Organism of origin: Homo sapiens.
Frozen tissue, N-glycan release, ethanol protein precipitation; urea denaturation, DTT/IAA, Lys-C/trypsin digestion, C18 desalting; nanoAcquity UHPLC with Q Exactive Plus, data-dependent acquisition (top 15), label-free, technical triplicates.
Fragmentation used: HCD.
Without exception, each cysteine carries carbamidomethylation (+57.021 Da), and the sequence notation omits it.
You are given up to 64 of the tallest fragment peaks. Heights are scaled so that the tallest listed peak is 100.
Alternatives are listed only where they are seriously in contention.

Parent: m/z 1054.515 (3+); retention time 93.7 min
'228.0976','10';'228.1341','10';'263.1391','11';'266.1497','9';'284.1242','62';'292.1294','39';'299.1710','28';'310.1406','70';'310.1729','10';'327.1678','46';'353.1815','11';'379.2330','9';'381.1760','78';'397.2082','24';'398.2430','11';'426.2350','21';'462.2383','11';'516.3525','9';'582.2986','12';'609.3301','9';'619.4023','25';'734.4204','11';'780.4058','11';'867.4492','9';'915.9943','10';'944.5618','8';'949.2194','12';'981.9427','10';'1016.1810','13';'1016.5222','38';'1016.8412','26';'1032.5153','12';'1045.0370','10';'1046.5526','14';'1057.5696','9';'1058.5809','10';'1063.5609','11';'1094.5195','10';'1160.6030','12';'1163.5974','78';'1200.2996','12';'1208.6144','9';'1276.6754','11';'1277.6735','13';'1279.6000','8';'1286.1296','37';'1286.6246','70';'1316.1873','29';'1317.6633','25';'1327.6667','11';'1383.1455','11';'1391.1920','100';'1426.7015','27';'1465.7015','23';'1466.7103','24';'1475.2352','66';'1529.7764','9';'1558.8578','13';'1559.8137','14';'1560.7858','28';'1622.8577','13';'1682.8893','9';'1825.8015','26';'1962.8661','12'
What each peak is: {"y5": 516.3525, "y7": 734.4204, "y9": 944.5618, "y13": 1465.7015, "y17": 1825.8015, "y18": 1962.8661, "y18^2": 981.9427, "y23^2": 1286.1296, "y25^2": 1391.1920, "y26^2": 1426.7015, "y27^2": 1475.2352, "y28^3": 1016.1810, "b3": 310.1406, "b4": 381.1760, "y27-NH3^2": 1466.7103, "b3-H2O": 292.1294, "a4": 353.1815, "int. PPA": 266.1497, "int. PAPL": 379.2330, "y28^3 M+1": 1016.5222, "y23^2 M+1": 1286.6246}
Likeliest peptide: DPPAPLPLVIWHGMGDSCCNPLSMGAIKK
Match confidence: 0.90
Protein: Palmitoyl-protein thioesterase 1 (PPT1, P50897)
Location: 28-56
Protein's organism: Homo sapiens
Measured neutral mass: 3160.523 Da
Stretches of unproven order: P5-L6, P7-W11, G13-D16, S17-N20, P21-L22, S23-M24, G25-K29